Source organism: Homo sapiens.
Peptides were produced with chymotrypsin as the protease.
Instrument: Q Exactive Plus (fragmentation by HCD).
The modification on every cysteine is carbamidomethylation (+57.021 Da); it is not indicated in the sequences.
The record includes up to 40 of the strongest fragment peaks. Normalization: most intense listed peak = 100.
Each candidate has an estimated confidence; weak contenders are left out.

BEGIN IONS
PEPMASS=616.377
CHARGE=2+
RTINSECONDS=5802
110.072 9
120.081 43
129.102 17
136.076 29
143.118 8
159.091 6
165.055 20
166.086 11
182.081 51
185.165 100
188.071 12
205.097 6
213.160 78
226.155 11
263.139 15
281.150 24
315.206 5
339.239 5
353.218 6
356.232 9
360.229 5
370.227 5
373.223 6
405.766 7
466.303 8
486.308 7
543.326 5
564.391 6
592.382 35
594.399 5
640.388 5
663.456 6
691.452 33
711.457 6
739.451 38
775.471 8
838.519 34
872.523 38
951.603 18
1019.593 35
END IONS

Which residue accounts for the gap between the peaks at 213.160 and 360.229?
The spacing of 147.069 matches phenylalanine (F), whose residue mass is 147.068.

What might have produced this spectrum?
IVFPKLGPVVY
Posterior probability: 0.99

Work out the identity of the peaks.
{"immonium F": 120.081, "immonium Y": 136.076, "y1": 182.081, "a2": 185.165, "b2": 213.160, "internal-PK": 226.155, "y2-H2O": 263.139, "y2": 281.150, "internal-PKL": 339.239, "internal-GPVV": 353.218, "b3": 360.229, "internal-FPK": 373.223, "internal-FPKL": 486.308, "internal-PKLGPV": 592.382, "y7": 775.471, "y8": 872.523, "b9": 951.603, "y9": 1019.593}

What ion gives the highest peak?
It is a2 at m/z 185.165: the first 2 residues (IV), charge 1+, minus CO.

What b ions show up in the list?
b2, b3 and b9.

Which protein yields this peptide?
E3 ubiquitin-protein ligase MARCHF5 (MARCHF5, Q9NX47), residues 74 to 84.